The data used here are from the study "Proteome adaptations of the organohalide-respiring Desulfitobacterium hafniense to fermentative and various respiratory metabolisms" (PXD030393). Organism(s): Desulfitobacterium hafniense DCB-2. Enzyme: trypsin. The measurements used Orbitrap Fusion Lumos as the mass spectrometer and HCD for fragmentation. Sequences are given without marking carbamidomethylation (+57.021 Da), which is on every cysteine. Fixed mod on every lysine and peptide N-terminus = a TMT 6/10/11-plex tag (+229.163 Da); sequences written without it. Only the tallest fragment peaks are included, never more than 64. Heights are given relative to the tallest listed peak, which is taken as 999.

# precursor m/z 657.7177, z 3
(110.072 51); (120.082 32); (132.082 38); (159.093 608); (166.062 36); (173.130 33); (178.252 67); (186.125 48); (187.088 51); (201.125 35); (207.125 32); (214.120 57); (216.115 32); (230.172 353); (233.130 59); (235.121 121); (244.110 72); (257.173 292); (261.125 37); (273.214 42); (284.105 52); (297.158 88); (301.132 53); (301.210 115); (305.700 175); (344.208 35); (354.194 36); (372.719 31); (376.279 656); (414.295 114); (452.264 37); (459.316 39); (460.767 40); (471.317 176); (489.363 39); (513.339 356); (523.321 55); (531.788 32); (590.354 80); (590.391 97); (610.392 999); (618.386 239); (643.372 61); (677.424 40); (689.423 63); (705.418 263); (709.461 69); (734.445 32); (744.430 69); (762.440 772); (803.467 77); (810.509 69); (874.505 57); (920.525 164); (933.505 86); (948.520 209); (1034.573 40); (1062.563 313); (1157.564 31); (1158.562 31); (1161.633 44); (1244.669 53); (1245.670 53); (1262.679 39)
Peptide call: ALGFSGWNVTVPHK
How sure: near certain, 99%
Modified residues: only the fixed ones | Chemical formula: C87[13C]8H145N21[15N]2O22 | Error: +8.6 ppm | Bonds covered: 13 of 13 | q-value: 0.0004 | Protein match: Shikimate dehydrogenase (NADP(+)) (aroE, Q24UV9) | Location: 53-66
Assigned peaks: 610.392 -> y3, 762.440 -> b6, 376.279 -> y1, 159.093 -> immonium W, 513.339 -> y2, 230.172 -> whole tag, 1062.563 -> b8, 257.173 -> y2(2+), 705.418 -> b5, 618.386 -> b4, 948.520 -> b7, 471.317 -> b3, 305.700 -> y3(2+), 920.525 -> a7, 235.121 -> int. PH, 301.210 -> b1, 414.295 -> b2, 590.391 -> a4, 244.110 -> int. GW, 709.461 -> y4, 744.430 -> b6-H2O, 810.509 -> y5, 214.120 -> int. NV, 301.132 -> int. WN, 1245.670 -> b10-H2O isotope, 1244.669 -> b10-H2O, 110.072 -> immonium H, 186.125 -> int. NV-CO, 1161.633 -> b9, 273.214 -> a1, 1034.573 -> a8, 677.424 -> a5, 1262.679 -> b10, 201.125 -> int. VT, 173.130 -> int. VT-CO, 216.115 -> int. GW-CO, 120.082 -> immonium F, 734.445 -> a6, 207.125 -> int. PH-CO